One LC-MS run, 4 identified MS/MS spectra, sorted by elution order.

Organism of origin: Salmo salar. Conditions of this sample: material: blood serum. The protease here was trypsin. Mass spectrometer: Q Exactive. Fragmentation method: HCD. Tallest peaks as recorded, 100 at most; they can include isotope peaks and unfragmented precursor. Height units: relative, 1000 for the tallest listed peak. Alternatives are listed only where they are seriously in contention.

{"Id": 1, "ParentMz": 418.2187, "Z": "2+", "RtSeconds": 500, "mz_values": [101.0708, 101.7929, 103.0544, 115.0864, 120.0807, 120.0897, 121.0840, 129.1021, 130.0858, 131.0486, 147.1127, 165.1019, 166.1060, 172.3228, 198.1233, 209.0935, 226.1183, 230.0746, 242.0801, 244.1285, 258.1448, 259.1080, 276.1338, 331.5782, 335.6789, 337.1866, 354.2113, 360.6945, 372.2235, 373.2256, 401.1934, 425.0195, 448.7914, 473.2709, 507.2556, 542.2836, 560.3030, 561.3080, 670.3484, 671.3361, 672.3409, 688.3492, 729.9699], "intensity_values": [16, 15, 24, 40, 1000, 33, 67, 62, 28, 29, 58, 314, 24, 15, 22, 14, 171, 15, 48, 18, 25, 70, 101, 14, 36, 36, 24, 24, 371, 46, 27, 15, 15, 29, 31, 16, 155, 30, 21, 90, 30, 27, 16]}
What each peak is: 147.1127 is y1 +K | 372.2235 is y3 +PQ | 473.2709 is y4 +T | 560.3030 is y5 +S | 276.1338 is b2 +FQ | 129.1021 is y1-18 | 130.0858 is y1-17 | 258.1448 is y2-17 | 354.2113 is y3-18 | 670.3484 is y6-18 | 671.3361 is y6-17 | 335.6789 is y6-18(2+) | 259.1080 is b2-17 | 198.1233 is int PQ-28 | 226.1183 is int PQ | 101.0708 is imm(Q) | 120.0807 is imm(F) | 121.0840 is imm(F) iso1 | 373.2256 is y3 iso1 | 561.3080 is y5 iso1 | 672.3409 is y6-17 iso1
Sequence: FQSTPQK
Est. probability: 0.99

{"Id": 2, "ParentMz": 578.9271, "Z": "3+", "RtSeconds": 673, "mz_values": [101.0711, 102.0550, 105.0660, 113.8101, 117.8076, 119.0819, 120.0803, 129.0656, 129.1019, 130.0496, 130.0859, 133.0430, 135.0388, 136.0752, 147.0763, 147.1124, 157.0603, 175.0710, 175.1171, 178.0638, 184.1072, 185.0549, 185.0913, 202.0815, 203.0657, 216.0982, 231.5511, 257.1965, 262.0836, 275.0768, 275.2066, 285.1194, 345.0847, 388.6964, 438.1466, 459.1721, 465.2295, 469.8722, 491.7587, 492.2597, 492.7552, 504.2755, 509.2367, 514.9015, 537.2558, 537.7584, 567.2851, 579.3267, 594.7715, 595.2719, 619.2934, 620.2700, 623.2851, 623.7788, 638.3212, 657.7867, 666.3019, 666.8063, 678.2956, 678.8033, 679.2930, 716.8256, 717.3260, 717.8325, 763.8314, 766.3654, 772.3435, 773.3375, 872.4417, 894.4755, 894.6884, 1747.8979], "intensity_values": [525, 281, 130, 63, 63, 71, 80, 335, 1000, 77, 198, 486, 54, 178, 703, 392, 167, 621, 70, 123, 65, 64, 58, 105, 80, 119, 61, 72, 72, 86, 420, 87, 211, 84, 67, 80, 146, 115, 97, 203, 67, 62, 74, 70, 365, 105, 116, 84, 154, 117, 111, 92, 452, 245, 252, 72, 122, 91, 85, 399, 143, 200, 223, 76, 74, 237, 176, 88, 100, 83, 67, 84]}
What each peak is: 147.1124 is y1 +K | 275.2066 is y2 +K | 504.2755 is y4 +ND | 619.2934 is y5 +D | 766.3654 is y6 +F | 894.4755 is y7 +K | 666.3019 is y10(2+) +C(+57.02)NY | 716.8256 is y11(2+) +T | 175.0710 is b2 +SS | 129.1019 is y1-18 | 130.0859 is y1-17 | 257.1965 is y2-18 | 657.7867 is y10-17(2+) | 772.3435 is y12-17(2+) | 157.0603 is b2-18 | 285.1194 is b3-18 | 147.0763 is a2 | 101.0711 is imm(Q) | 120.0803 is imm(F) | 133.0430 is imm(C(cam)) | 136.0752 is imm(Y) | 666.8063 is y10(2+) iso1 | 717.3260 is y11(2+) iso1 | 717.8325 is y11(2+) iso2
Sequence: SSQTC(+57.02)NYKFDNDKK
Est. probability: 0.99

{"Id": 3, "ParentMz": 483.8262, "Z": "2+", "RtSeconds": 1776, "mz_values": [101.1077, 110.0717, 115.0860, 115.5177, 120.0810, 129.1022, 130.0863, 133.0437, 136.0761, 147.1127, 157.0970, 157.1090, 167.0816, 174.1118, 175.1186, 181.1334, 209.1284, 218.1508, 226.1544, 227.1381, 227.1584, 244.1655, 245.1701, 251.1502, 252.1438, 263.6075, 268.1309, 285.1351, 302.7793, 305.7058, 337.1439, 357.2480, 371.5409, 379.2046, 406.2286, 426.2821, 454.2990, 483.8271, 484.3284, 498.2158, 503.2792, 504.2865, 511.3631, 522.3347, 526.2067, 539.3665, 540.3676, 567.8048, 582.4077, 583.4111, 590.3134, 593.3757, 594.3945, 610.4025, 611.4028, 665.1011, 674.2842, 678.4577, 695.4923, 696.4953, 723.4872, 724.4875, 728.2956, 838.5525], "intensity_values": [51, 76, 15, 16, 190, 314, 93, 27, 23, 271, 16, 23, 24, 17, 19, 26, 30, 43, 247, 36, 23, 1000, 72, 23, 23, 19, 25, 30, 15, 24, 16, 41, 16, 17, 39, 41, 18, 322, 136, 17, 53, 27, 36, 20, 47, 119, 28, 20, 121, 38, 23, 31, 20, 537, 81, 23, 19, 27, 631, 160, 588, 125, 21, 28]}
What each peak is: 147.1127 is y1 +K | 244.1655 is y2 +P | 357.2480 is y3 +L | 426.2821 is b4 | 539.3665 is b5 +L | 610.4025 is b6 +A | 305.7058 is b6(2+) | 723.4872 is b7 +L | 129.1022 is y1-18 | 130.0863 is y1-17 | 226.1544 is y2-18 | 227.1381 is y2-17 | 522.3347 is b5-17 | 593.3757 is b6-17 | 582.4077 is a6 | 695.4923 is a7 | 483.8271 is prec(2+) | 101.1077 is imm(K) | 227.1584 is y2-18 iso1 | 245.1701 is y2 iso1 | 484.3284 is prec(2+) iso1 | 540.3676 is b5 iso1 | 583.4111 is a6 iso1 | 611.4028 is b6 iso1 | 696.4953 is a7 iso1 | 724.4875 is b7 iso1
Sequence: RGLVLALPK
Est. probability: 0.99

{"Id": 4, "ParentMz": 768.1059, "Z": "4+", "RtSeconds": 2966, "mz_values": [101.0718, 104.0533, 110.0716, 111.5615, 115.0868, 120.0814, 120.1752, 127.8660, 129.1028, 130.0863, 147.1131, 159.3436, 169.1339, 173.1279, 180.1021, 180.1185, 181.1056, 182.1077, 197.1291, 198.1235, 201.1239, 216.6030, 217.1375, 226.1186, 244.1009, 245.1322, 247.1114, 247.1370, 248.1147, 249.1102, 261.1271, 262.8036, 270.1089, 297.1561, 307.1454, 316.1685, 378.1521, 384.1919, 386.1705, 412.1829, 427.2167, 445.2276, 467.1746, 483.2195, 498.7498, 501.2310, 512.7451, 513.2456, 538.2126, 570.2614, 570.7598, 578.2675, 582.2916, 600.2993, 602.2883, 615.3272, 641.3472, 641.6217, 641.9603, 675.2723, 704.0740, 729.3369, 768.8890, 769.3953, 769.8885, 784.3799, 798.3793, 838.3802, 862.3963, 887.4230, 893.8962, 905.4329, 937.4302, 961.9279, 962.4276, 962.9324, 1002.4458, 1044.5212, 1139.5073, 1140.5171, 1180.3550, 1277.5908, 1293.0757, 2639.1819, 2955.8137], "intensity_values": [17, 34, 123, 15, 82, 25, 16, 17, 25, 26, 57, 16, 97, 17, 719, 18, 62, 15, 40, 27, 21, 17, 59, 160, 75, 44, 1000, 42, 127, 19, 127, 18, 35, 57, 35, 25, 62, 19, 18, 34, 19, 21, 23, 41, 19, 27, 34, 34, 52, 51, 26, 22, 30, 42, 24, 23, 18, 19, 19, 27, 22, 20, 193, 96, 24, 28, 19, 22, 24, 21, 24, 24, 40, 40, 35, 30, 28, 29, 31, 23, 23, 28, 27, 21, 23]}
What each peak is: 147.1131 is y1 +K | 307.1454 is y2 +C(+57.02) | 467.1746 is y3 +C(+57.02) | 538.2126 is y4 +A | 675.2723 is y5 +H | 887.4230 is y7 +VL | 1002.4458 is y8 +D | 1139.5073 is y9 +H | 570.2614 is y9(2+) | 961.9279 is y16(2+) | 641.6217 is y16(3+) | 838.3802 is y21(3+) | 261.1271 is b2 +IM(+15.99) | 129.1028 is y1-18 | 130.0863 is y1-17 | 386.1705 is y6-17(2+) | 197.1291 is b2-64 | 101.0718 is imm(Q) | 104.0533 is imm(M) | 110.0716 is imm(H) | 120.0814 is imm(F) | 570.7598 is y9(2+) iso1 | 641.9603 is y16(3+) iso1 | 962.4276 is y16(2+) iso1 | 962.9324 is y16(2+) iso2 | 1140.5171 is y9 iso1
Sequence: IM(+15.99)PQASFDQLHMVSETVHDVLHAC(+57.02)C(+57.02)K
Est. probability: 0.90